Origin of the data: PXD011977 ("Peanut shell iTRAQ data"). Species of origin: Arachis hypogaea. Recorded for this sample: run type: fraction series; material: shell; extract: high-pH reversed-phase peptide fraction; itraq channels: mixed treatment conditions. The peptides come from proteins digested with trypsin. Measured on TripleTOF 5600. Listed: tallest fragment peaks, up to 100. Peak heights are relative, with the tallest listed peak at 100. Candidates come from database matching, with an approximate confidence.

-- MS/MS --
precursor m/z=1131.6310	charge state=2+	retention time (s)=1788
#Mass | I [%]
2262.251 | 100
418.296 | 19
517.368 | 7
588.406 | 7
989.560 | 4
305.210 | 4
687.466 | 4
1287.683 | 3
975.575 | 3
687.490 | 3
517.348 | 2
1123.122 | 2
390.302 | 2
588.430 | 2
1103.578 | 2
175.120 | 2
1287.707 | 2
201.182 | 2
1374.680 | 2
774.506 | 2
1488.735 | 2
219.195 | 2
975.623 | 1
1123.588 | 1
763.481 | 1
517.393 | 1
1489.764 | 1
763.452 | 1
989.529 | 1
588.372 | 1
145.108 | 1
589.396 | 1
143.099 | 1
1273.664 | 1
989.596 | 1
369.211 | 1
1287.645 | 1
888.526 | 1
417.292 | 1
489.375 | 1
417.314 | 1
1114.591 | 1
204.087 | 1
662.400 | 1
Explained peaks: 175.120 y1; 390.302 a1; 418.296 b1; 489.375 a2; 517.368 b2; 588.406 b3; 662.400 y5; 687.466 b4; 763.452 y6; 774.506 b5; 975.575 b7; 989.529 y8; 1103.578 y9; 1123.122 precursor-NH3++; 1287.683 y11; 1374.680 y12; 1488.735 y13; 2262.251 precursor
Peptide: (+304.21)-IVAVSNSPSNPETFQIVR [high]
Modified residues: an iTRAQ 8-plex tag on the N-terminus
Chemical formula: C93[13C]7H164N27[15N]O31
Error: +6.7 ppm
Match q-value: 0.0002
Stretches of unproven order: P8-S9, P11-E12, F14-V17